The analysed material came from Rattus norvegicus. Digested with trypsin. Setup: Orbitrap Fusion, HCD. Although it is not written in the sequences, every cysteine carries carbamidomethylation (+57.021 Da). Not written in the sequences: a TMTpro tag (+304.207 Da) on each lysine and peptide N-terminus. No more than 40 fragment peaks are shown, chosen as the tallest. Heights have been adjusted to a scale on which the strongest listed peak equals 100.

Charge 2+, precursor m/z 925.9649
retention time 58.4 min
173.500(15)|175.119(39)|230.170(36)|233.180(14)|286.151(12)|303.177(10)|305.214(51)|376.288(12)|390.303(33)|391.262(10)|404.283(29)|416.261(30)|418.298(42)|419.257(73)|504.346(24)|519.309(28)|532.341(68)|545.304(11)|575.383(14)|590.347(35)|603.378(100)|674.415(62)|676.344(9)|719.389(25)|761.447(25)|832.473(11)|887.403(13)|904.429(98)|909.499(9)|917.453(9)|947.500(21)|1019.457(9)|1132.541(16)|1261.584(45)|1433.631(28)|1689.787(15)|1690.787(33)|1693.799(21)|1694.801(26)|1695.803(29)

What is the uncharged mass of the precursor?
With 1.00728 as the proton mass, (m/z − 1.00728) × 2 = 1849.915 Da.

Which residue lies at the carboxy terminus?
It is arginine (R).

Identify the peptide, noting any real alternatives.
{"IGDELDNNMELQR": "99%"}

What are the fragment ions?
* 175.12 = y1
* 303.18 = y2
* 416.26 = y3
* 545.30 = y4
* 676.34 = y5
* 904.43 = y7
* 1019.46 = y8
* 1132.54 = y9
* 1261.58 = y10
* 1433.63 = y12
* 418.30 = b1
* 590.35 = b3
* 719.39 = b4
* 832.47 = b5
* 947.50 = b6
* 286.15 = y2-NH3
* 887.40 = y7-NH3
* 390.30 = a1
* 917.45 = prec-NH3^2+
* 305.21 = intact tag

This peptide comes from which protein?
Apoptosis regulator BAX (rCG_54570, A6JB36), residues 66 to 78; the same sequence is also encoded elsewhere (other genes: 1).

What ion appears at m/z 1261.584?
m/z 1261.584 is assigned as y10, that is, the last 10 residues (ELDNNMELQR), charge 1+.